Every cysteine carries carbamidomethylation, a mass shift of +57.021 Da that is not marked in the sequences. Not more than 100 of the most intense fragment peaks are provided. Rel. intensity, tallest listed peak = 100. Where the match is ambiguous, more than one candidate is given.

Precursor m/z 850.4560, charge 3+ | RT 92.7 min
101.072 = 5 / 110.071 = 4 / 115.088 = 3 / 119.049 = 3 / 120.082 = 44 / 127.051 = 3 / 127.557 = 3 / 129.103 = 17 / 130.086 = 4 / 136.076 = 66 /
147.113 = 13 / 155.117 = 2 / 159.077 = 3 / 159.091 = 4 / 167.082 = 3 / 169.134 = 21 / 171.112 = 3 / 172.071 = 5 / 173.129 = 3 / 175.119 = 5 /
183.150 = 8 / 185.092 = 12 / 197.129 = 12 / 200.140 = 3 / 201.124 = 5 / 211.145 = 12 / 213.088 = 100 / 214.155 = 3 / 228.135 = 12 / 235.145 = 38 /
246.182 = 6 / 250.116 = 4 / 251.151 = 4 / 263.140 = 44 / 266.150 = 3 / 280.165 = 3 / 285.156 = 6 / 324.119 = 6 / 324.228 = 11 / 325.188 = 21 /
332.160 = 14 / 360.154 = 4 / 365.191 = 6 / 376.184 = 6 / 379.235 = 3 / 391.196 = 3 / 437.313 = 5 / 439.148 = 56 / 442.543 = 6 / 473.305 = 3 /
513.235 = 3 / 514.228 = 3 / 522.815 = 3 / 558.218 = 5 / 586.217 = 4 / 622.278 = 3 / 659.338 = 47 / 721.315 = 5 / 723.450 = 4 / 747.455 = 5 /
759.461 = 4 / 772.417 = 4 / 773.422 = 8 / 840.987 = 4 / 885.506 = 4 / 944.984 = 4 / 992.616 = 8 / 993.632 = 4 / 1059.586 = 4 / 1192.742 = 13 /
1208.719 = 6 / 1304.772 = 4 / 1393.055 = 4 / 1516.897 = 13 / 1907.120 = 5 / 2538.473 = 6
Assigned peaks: 147.113 is y1, 246.182 is y2, 473.305 is y4, 723.450 is y6, 992.616 is y9, 1192.742 is y11, 1516.897 is y14, 324.119 is b3, 439.148 is b4, 586.217 is b5, 129.103 is y1-H2O, 130.086 is y1-NH3, 558.218 is a5, 285.156 is internal-LGN, 325.188 is internal-PVQ, 360.154 is internal-PDF, 365.191 is internal-HLN, 376.184 is internal-DFL, 101.072 is imm Q, 110.071 is imm H, 120.082 is imm F, 136.076 is imm Y
Candidate: (pyro)-QDPDFLGNYPVQSLGVLHLNIVK (90%)
Formula: C118H181N29O34
Monoisotopic mass: 2548.3326 Da
Error: +5.3 ppm
Bond coverage: 10 of 22
Protein: Lipoprotein (HMPREF9195_01508, A0AA87NQS1)
Observed mass: 2548.346 Da
Order taken from the database: Q1-P3, L6-Y9, P10-Q12, S13-L14, G15-L17, H18-L19, N20-I21

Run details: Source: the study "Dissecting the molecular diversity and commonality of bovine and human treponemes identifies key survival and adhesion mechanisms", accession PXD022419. Conditions of this sample: organism: Treponema sp. T19; material: cell pellet. The proteins had been digested by trypsin. Measured on Q Exactive.